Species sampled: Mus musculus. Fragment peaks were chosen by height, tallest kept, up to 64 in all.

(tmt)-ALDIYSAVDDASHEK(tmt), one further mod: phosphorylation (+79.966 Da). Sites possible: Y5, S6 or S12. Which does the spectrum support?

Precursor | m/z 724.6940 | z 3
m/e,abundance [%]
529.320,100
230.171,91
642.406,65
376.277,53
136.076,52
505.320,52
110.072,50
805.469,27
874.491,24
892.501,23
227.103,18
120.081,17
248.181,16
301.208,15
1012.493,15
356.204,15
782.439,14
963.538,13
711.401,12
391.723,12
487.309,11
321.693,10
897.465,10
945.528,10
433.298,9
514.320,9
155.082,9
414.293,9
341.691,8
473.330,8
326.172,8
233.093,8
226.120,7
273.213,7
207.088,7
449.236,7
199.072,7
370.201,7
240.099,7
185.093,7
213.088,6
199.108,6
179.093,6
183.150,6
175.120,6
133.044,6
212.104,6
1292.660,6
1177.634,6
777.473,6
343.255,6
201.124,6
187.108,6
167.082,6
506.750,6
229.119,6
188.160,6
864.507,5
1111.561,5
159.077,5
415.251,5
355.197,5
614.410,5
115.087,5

Localization to S12 is in line with b6 at 892.501, b7 at 963.538 and b10 at 1292.660; localization to S6 is not. Looking at b5 at 805.469, b6 at 892.501 and b7 at 963.538, the match is with S12, not with Y5. Answer: S12 ((tmt)-ALDIYSAVDDAS(ph)HEK(tmt)).

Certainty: almost certain
Identified fragments:
| m/z | ion |
|---|---|
| 376.277 | y1 |
| 505.320 | y2 |
| 321.693 | y3^2+ |
| 301.208 | b1 |
| 414.293 | b2 |
| 529.320 | b3 |
| 642.406 | b4 |
| 805.469 | b5 |
| 892.501 | b6 |
| 963.538 | b7 |
| 1177.634 | b9 |
| 1292.660 | b10 |
| 487.309 | y2-18 |
| 711.401 | y4-98 |
| 356.204 | y4-98^2+ |
| 782.439 | y5-98 |
| 391.723 | y5-98^2+ |
| 897.465 | y6-98 |
| 449.236 | y6-98^2+ |
| 1012.493 | y7-98 |
| 506.750 | y7-98^2+ |
| 1111.561 | y8-98 |
| 874.491 | b6-18 |
| 945.528 | b7-18 |
| 273.213 | a1 |
| 614.410 | a4 |
| 777.473 | a5 |
| 864.507 | a6 |
| 159.077 | internal SA |
| 201.124 | internal LD-28 |
| 229.119 | internal LD |
| 110.072 | H immonium |
| 136.076 | Y immonium |
| 230.171 | cleaved tag |